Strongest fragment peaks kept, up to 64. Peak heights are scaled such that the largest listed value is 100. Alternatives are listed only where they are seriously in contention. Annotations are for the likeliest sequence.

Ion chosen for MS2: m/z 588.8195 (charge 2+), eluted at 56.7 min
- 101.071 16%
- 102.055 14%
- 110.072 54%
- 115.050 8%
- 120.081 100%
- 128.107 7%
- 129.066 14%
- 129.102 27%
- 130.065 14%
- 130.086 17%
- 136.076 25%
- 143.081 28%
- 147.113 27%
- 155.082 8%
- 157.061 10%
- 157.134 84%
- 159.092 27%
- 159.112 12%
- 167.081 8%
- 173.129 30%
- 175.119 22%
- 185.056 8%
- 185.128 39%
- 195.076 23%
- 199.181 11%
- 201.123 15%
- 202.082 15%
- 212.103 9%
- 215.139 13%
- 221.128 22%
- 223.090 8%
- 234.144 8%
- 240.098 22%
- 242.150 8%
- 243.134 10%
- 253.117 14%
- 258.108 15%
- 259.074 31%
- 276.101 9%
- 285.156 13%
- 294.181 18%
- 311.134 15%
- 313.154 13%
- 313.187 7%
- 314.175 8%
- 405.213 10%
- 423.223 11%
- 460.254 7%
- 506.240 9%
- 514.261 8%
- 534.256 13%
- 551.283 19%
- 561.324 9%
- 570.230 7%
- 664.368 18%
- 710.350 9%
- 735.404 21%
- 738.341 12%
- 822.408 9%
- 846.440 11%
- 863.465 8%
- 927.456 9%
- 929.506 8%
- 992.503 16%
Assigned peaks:
mz,ion
147.113,y1 +K
294.181,y2 +F
423.223,y3 +E
551.283,y4 +Q
664.368,y5 +I
735.404,y6 +A
863.465,y7 +Q
992.503,y8 +E
185.128,b2 +AL
314.175,b3 +E
129.102,y1-H2O
130.086,y1-NH3
405.213,y3-H2O
534.256,y4-NH3
846.440,y7-NH3
157.134,a2
313.187,internal QAI
101.071,imm. Q
102.055,imm. E
120.081,imm. F
Plausible peptides: {"ALEQAIQEFK": 0.99}
Mods: none; Theoretical neutral mass: 1175.6186 Da; Precursor mass error: +4.9 ppm; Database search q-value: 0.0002; From protein: DNA methyltransferase 1-associated protein 1 (DMAP1, Q7K3D8); Position in protein: 350-359; Species: Drosophila melanogaster; Observed mass: 1175.624 Da

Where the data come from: Sample origin: Drosophila melanogaster. The peptides result from digestion with trypsin. Instrument = Q Exactive; fragmentation = HCD.